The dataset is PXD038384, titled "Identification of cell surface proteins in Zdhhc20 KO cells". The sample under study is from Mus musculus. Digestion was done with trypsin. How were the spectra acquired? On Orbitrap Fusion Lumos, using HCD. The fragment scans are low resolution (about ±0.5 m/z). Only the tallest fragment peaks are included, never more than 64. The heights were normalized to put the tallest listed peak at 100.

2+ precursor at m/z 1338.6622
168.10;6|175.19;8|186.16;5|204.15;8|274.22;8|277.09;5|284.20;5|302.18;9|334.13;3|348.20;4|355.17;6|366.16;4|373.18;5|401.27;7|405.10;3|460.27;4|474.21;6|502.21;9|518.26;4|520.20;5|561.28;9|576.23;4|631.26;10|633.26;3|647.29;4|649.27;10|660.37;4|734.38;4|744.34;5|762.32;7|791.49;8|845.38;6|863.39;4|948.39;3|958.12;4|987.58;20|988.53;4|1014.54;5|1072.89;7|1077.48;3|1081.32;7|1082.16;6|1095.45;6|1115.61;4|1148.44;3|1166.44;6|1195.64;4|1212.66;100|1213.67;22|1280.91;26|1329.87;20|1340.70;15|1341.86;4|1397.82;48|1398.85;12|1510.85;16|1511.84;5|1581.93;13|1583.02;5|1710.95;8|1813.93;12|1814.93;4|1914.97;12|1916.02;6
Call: EGDAFELTCEAIGKPQPVMVTWVR
Estimated confidence: 99%
Other possibilities: none found
PTMs: none
Elemental formula: C119H186N30O36S2
Calculated monoisotopic mass: 2675.3087 Da
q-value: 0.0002
Taxon: Mus musculus
Stretches of unproven order: E1-D3, P17-M19, W22-V23
Peak identities: y1 = 175.19, y3 = 460.27, y4 = 561.28, y5 = 660.37, y8 = 987.58, y9 = 1115.61, y10 = 1212.66, y11 = 1340.70, y12 = 1397.82, y13 = 1510.85, y14 = 1581.93, y15 = 1710.95, y16 = 1813.93, y17 = 1914.97, y17 2+ = 958.12, y18 2+ = 1014.54, b3 = 302.18, b4 = 373.18, b5 = 520.20, b6 = 649.27, b7 = 762.32, b8 = 863.39, b10 = 1095.45, b11 = 1166.44, y10-NH3 = 1195.64, b3-H2O = 284.20, b4-H2O = 355.17, b5-H2O = 502.21, b6-H2O = 631.26, b7-H2O = 744.34, b8-H2O = 845.38, b9-H2O = 948.39, b10-H2O = 1077.48, b11-H2O = 1148.44, a7 = 734.38, p-H2O 2+ = 1329.87, y8 13C = 988.53, y10 13C = 1213.67, y11 13C = 1341.86, y12 13C = 1398.85, y13 13C = 1511.84, y14 13C = 1583.02, y16 13C = 1814.93, y17 13C = 1916.02